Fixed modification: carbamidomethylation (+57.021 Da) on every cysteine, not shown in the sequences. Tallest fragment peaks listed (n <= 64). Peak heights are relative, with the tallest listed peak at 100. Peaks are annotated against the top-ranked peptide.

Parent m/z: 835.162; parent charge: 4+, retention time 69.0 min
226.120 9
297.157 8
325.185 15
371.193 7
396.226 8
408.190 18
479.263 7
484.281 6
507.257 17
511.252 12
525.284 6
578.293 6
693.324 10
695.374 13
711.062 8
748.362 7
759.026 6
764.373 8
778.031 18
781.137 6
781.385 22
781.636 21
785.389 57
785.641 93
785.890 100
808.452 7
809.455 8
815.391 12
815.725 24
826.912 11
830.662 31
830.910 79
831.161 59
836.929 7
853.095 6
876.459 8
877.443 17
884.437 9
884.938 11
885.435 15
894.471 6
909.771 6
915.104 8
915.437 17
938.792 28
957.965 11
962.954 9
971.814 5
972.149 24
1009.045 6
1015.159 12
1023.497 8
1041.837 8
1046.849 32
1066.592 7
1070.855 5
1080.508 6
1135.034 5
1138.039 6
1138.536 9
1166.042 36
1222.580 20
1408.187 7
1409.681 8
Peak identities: y6 (748.362) | y14^2+ (884.437) | y15^2+ +F (957.965) | y16^2+ +M (1023.497) | y17^2+ +N (1080.508) | y19^2+ +GN (1166.042) | y20^2+ +L (1222.580) | y20^3+ (815.391) | y21^3+ +I (853.095) | y23^3+ +DA (915.104) | y24^3+ +A (938.792) | y25^3+ +V (971.814) | y27^3+ +PQ (1046.849) | y27^4+ (785.389) | b3 +QAP (297.157) | b8 (781.385) | b9 +I (894.471) | b4-17 (408.190) | b5-17 (507.257) | b6-17 (578.293) | b7-17 (693.324) | b9-18 (876.459) | b9-17 (877.443) | prec-18^4+ (830.662) | prec-17^4+ (830.910) | internal PQV (325.185) | internal ADAI (371.193) | internal APQV (396.226) | internal PQVAD (511.252) | y27^4+ isotope (785.641) | y27^4+ 2nd isotope (785.890) | y20^3+ isotope (815.725) | prec-17^4+ isotope (831.161) | y14^2+ isotope (884.938) | y14^2+ 2nd isotope (885.435) | y23^3+ isotope (915.437)
Likeliest peptide: QAPQVADAILGNNMFTHYDRPHIAQLCEK (prob. 90%)
Modified residues: only the fixed ones; Chemical formula: C145H225N43O44S2; Calculated mass: 3336.6132 Da; Intensity explained: 77%; Bonds covered: 13 of 28; Measured neutral mass: 3336.619 Da; Order not shown by the fragments: Q1-A2, D7-A8, G11-N12, T16-I23, A24-K29

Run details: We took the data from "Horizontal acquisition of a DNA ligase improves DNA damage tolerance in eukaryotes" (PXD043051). The origin of the sample is Adineta vaga. Experimental condition: material: whole animal soluble protein extract. enzyme=trypsin. Recorded on timsTOF Pro.